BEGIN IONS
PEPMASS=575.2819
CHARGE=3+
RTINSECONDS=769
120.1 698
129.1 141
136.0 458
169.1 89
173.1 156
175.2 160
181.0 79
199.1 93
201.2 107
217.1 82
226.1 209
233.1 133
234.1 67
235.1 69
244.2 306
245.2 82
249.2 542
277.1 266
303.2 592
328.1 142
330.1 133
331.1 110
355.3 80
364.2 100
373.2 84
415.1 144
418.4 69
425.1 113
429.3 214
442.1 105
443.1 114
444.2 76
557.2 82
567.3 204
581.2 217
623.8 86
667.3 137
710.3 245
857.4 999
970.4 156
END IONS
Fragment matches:
  175.2 y(1)+
  303.2 y(2)+
  418.4 y(3)+
  581.2 y(4)+
  710.3 y(5)+
  857.4 y(6)+
  429.3 y(6)++
  970.4 y(7)+
  567.3 y(8)++
  623.8 y(9)++
  667.3 y(10)++
  244.2 b(2)+
  226.1 b(2)-H2O+
  120.1 imm(F)
  136.0 imm(Y)
Suggested sequence: ENFSIYIFEYDKR
Posterior probability: 99%
Modifications: none; Formula: C81H114N18O24; Precursor error: -0.8 ppm; Share of listed intensity explained: 60%; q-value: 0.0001; Precursor neutral mass: 1722.824 Da

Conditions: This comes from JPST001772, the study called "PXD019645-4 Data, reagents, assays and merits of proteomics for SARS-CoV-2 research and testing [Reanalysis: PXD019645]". Peptides were produced with trypsin as the protease. The peptides were measured on Orbitrap Fusion Lumos. Fragment m/z values are accurate only to about 0.5.